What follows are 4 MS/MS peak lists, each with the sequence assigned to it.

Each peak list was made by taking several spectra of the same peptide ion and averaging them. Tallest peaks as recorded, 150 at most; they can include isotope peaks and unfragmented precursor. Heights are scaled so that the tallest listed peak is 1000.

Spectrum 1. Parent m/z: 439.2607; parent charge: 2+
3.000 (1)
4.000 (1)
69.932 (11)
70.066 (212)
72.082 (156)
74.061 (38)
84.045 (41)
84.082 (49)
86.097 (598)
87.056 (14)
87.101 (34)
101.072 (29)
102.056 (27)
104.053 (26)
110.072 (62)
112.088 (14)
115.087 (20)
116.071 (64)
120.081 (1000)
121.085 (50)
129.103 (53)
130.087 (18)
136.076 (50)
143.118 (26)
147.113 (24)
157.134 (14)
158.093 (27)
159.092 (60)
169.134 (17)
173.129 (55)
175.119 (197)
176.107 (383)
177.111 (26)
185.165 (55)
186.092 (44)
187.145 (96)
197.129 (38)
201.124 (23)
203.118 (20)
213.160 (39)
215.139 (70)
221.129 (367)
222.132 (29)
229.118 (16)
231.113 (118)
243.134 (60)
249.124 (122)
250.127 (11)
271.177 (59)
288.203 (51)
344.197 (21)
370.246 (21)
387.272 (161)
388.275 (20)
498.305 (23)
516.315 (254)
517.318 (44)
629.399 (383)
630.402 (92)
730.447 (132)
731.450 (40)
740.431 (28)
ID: FTLEVLR
Match confidence: high
Share of listed intensity explained: 78%; Bonds covered: 6 of 6; Order not shown by the fragments: none
Fragment assignments:
- imm F, 120.081
- imm L/I, 86.097
- y5, 629.399
- a2, 221.129
- y4, 516.315
- y1, 175.119
- y3, 387.272
- imm V, 72.082
- y6, 730.447
- b2, 249.124
- b2-H2O, 231.113
- TL-CO internal, 187.145
- y5 M+1, 630.402
- TL internal, 215.139
- LE internal, 243.134
- y2-NH3, 271.177
- VL-CO internal, 185.165
- y2, 288.203
- imm F M+1, 121.085
- y4 M+1, 517.318
- imm E-H2O, 84.045
- y6 M+1, 731.450
- VL internal, 213.160
- TL-H2O internal, 197.129
- imm T, 74.061
- imm L/I M+1, 87.101
- a2 M+1, 222.132
- y1-NH3, 158.093
- imm E, 102.056
- EV-CO internal, 201.124
- y4-H2O, 498.305
- b3-H2O, 344.197
- y3-NH3, 370.246
- y3 M+1, 388.275
- EV internal, 229.118
- imm R-NH3, 112.088
- b2 M+1, 250.127

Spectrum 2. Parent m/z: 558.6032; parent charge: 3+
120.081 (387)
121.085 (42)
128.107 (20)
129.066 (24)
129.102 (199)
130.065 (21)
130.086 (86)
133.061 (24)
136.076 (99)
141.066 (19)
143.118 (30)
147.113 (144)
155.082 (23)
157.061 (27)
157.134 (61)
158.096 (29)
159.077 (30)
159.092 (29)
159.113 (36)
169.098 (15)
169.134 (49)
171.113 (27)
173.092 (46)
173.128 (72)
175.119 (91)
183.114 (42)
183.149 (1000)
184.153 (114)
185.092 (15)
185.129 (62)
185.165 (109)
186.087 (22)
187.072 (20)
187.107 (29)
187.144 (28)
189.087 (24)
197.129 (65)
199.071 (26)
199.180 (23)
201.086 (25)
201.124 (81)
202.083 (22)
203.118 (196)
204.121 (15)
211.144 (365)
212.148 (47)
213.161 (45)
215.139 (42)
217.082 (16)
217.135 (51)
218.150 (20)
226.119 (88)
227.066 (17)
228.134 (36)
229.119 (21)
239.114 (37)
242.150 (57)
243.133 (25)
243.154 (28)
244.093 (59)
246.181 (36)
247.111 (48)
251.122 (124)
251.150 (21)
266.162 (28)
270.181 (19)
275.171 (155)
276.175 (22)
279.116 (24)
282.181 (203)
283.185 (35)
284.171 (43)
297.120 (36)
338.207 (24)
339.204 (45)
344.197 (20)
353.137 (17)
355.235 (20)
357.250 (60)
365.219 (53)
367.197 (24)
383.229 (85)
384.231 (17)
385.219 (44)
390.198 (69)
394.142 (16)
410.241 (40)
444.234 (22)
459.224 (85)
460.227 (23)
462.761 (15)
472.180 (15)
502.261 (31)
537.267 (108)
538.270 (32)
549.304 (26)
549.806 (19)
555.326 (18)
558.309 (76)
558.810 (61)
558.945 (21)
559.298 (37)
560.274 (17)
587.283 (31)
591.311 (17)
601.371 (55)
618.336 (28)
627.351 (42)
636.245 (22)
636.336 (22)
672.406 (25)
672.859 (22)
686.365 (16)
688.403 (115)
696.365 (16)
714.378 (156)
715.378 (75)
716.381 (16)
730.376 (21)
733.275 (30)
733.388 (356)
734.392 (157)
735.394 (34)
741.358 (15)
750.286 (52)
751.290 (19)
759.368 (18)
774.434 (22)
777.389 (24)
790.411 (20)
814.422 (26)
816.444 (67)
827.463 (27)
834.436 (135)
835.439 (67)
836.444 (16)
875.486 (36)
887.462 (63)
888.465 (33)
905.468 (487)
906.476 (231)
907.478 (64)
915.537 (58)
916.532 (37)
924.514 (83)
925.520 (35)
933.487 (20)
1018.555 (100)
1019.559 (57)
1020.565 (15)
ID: FMDQNNPLSEITHK
Match confidence: high
Share of listed intensity explained: 18%; Bonds covered: 10 of 13; Order not shown by the fragments: F1-M2, Q4-N5, E10-I11
Fragment assignments:
- imm F, 120.081
- y1-H2O, 129.102
- y6, 714.378
- y1, 147.113
- a2, 251.122
- y1-NH3, 130.086
- y8, 924.514
- y6 M+1, 715.378
- b6, 750.286
- y3, 385.219
- y2, 284.171
- imm F M+1, 121.085
- y5, 627.351
- y8 M+1, 925.520
- y2-H2O, 266.162
- y7, 827.463
- b2, 279.116
- b5, 636.245
- b6 M+1, 751.290
- y6-H2O, 696.365
- b3, 394.142
- y6 M+2, 716.381
- y8(2+), 462.761

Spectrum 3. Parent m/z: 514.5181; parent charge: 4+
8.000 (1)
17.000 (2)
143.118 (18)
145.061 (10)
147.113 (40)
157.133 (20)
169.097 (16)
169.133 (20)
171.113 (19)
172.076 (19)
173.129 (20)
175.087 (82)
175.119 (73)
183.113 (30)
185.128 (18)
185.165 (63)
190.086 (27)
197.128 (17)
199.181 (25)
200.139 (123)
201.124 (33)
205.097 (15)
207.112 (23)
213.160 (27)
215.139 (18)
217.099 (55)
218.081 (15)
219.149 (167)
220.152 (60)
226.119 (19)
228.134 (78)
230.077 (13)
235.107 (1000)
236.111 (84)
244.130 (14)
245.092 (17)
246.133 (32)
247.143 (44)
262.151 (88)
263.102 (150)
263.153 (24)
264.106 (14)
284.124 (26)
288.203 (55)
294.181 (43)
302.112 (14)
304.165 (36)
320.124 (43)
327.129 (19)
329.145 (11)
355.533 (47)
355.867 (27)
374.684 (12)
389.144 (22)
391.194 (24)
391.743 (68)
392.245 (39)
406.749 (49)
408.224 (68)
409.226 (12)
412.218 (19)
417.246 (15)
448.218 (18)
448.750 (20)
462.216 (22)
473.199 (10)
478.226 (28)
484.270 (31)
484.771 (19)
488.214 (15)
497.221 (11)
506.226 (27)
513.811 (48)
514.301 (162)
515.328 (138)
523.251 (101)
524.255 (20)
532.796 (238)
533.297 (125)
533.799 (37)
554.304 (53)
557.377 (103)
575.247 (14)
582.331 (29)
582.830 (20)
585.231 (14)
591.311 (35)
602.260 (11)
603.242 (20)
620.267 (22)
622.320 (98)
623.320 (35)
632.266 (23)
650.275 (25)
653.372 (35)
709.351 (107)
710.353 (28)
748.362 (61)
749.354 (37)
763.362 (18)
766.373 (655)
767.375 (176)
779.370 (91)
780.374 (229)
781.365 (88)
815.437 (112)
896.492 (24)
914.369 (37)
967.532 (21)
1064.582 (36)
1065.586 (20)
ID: FSEASGAIEVPADKVHELR
Match confidence: high
Share of listed intensity explained: 33%; Bonds covered: 12 of 18; Order not shown by the fragments: F1-S2, E3-A7, D13-K14
Fragment assignments:
- b2, 235.107
- y9(2+), 532.796
- y9(2+) M+1, 533.297
- b2 M+1, 236.111
- y1, 175.119
- y2, 288.203
- b2-H2O, 217.099
- y4, 554.304
- y9(3+), 355.533
- y9(2+) M+2, 533.799
- y9, 1064.582
- y5, 653.372
- y8(2+), 484.270
- y10(2+), 582.331
- y9(3+) M+1, 355.867
- PAD internal, 284.124
- b7, 650.275
- y7, 896.492
- b7-H2O, 632.266
- a2, 207.112
- y8, 967.532
- y7(2+), 448.750
- y9 M+1, 1065.586
- y10(2+) M+1, 582.830
- PADK internal, 412.218
- y8(2+) M+1, 484.771
- b8, 763.362
- y3, 417.246

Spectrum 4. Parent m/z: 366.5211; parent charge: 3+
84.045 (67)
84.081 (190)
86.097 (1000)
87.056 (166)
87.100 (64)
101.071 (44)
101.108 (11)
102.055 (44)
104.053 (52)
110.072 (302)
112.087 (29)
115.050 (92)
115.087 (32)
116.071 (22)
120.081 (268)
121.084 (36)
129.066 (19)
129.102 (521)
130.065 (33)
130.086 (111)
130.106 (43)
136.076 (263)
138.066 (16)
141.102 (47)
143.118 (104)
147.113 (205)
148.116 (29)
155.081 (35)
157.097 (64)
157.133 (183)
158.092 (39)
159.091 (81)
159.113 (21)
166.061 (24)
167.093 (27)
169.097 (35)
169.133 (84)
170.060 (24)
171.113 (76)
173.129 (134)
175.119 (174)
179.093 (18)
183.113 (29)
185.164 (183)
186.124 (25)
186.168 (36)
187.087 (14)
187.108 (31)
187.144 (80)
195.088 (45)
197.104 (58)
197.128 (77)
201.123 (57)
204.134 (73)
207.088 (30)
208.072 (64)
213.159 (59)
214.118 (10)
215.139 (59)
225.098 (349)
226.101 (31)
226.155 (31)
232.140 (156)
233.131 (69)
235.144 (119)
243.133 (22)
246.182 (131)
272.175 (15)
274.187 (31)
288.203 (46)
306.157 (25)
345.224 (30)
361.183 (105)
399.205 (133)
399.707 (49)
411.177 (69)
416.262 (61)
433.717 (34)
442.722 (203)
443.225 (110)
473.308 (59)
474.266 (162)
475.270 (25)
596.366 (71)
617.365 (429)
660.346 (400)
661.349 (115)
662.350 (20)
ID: GGVSHWLEGR
Match confidence: high
Share of listed intensity explained: 41%; Bonds covered: 8 of 9; Order not shown by the fragments: none
Fragment assignments:
- imm L/I, 86.097
- y5, 660.346
- imm H, 110.072
- y7(2+), 442.722
- y1, 175.119
- a2, 87.056
- y4, 474.266
- y2, 232.140
- y6(2+), 399.205
- y5 M+1, 661.349
- y7(2+) M+1, 443.225
- y3, 361.183
- b2, 115.050
- imm W, 159.091
- SHW internal, 411.177
- imm E-H2O, 84.045
- imm L/I M+1, 87.100
- y6(2+) M+1, 399.707
- imm E, 102.055
- y1-NH3, 158.092
- imm R-NH3, 112.087
- a3, 186.124
- y4 M+1, 475.270
- y5 M+2, 662.350
- b3, 214.118

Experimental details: Material from Escherichia coli was analysed. Spectra were acquired by HCD fragmentation.